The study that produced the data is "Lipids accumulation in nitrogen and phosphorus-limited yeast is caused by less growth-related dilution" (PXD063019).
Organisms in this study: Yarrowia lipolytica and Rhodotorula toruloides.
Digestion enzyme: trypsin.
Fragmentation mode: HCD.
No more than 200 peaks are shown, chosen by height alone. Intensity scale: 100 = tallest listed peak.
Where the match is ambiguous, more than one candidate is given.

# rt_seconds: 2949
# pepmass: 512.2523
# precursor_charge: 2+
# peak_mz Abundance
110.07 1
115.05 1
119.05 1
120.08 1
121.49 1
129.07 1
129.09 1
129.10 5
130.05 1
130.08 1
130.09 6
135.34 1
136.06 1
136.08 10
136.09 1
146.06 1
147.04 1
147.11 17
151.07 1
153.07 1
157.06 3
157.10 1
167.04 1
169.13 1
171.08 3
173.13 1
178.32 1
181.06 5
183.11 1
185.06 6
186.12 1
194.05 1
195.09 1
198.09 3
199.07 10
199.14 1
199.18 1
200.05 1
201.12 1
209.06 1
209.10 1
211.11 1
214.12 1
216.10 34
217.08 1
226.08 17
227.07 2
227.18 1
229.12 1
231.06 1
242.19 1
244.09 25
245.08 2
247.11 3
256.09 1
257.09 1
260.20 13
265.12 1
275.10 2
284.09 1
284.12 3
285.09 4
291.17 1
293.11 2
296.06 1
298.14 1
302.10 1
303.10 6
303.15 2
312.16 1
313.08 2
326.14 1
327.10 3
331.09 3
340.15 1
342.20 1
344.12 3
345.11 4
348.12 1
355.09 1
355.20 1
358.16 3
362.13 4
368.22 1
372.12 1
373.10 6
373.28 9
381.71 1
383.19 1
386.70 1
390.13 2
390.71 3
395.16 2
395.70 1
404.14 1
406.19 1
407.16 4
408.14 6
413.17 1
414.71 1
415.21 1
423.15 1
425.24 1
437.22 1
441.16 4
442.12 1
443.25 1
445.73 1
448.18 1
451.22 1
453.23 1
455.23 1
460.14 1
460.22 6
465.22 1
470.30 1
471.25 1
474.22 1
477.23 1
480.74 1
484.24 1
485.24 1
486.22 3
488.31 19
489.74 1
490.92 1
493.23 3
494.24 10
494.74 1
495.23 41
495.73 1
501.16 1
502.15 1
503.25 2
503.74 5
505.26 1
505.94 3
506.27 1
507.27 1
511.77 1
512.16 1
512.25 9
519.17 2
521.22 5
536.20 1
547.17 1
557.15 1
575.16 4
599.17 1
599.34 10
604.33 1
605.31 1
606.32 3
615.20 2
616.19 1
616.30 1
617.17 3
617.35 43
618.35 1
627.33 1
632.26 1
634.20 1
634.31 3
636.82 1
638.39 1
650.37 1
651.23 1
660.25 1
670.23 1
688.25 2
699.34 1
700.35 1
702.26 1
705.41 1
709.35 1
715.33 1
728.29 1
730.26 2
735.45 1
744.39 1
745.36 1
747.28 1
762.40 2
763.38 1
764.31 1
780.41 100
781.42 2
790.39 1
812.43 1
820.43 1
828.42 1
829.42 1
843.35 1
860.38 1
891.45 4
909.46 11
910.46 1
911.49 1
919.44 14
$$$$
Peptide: NEYEDLLK, probability 99%
Modifications: none
Calculated mass: 1022.4920 Da
Precursor error: -1.9 ppm
Explained intensity: 61%
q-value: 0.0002
Neutral mass: 1022.490 Da
Annotation: y1-H2O 129.10, y1-NH3 130.09, immonium Y 136.08, y1 147.11, LL-CO internal 199.18, DL-CO internal 201.12, a2 216.10, ED-CO internal 217.08, b2-H2O 226.08, b2-NH3 227.07, LL internal 227.18, DL internal 229.12, y2-H2O 242.19, b2 244.09, ED internal 245.08, y2 260.20, EY-CO internal 265.12, EY-H2O internal 275.10, EY internal 293.11, EDL-H2O internal 340.15, DLL internal 342.20, EDL internal 358.16, y3 373.28, y6-H2O++ 381.71, b3-NH3 390.13, y6++ 390.71, b3 407.16, YED internal 408.14, y7++ 455.23, y4-H2O 470.30, EDLL internal 471.25, y4 488.31, precursor-H2O++ 503.25, precursor-NH3++ 503.74, precursor++ 512.25, b4-NH3 519.17, YEDL internal 521.22, b4 536.20, y5-H2O 599.34, y5 617.35, y5 13C 618.35, b5-NH3 634.20, b5 651.23, b6-NH3 747.28, y6-H2O 762.40, b6 764.31, y6 780.41, y6 13C 781.42, y7-H2O 891.45, y7 909.46, y7 13C 910.46